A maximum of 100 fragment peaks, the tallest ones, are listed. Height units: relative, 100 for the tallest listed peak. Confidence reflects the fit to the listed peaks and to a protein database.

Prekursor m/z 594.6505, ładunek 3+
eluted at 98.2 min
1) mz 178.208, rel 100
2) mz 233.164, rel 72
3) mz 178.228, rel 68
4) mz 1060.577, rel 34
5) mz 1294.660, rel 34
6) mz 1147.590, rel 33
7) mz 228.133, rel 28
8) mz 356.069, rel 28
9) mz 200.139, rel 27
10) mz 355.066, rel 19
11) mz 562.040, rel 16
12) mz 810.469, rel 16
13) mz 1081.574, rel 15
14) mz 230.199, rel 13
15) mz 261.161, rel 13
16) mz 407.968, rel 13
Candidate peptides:
1. FLNIFSSYLNLHWK (strong)
Mods: none | Monoisotopic mass: 1780.9301 Da | Precursor mass error: -0.2 ppm | Bond coverage: 5 of 13 | Organism: Homo sapiens | Observed mass: 1780.930 Da | Order not fixed by the main ion series: F1-L2, N3-I4, S7-Y8, L9-K14
Identified fragments:
- 233.164: a2
- 261.161: b2
- 810.469: y6
- 1060.577: y8
- 1147.590: y9
- 1294.660: y10

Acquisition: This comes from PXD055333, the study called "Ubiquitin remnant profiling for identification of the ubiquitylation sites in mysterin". Material from Homo sapiens was analysed. Sample details: strain: HEK293T; material: cells; genotype: mysterin RING finger and RZ finger mutant (H4014N/H4509A) overexpression; extract: K-ε-GG ubiquitin remnant peptide enrichment. The protease used was trypsin. Data were collected with HCD fragmentation on Orbitrap Fusion Lumos.